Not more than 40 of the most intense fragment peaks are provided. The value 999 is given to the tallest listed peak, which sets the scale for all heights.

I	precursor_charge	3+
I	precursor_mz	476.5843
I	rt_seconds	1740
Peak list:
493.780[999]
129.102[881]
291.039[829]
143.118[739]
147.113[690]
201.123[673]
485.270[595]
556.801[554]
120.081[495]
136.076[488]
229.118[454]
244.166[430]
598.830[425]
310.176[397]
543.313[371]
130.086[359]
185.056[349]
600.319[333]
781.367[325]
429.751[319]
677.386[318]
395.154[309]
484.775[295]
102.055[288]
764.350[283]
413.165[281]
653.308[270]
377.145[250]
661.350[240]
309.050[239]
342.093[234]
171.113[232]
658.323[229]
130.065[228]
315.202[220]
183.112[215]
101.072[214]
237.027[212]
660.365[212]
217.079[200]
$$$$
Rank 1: VESPETNIDKAPK, 90%
Modifications: none
Molecular formula: C61H102N16O23
Calculated mass: 1426.7304 Da
Cleavages seen: 5 of 12
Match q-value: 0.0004
From protein: Zinc finger CCCH domain-containing protein 11A (Zc3h11a, Q6NZF1)
Location: 310-322
Taxon: Mus musculus
Precursor neutral mass: 1426.731 Da
Residues whose order the peaks leave open: V1-E2, P4-K10
Annotation: 147.11 (y1 +K), 244.17 (y2 +P), 315.20 (y3 +A), 556.80 (y10(2+)), 600.32 (y11(2+) +S), 229.12 (b2 +VE), 129.10 (y1-H2O), 130.09 (y1-NH3), 201.12 (a2), 102.06 (immonium E)

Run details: The material is from Mus musculus. Experimental condition: strain: NRAS-mutated mouse melanoma cells; material: cultured melanoma cells; medium: HAM F-12 with 10% fetal bovine serum; extract: anti-ARAF immunoprecipitation, on-bead tryptic digest. Proteins were cut into peptides with trypsin. Precursors were fragmented using HCD; instrument: Q Exactive HF-X.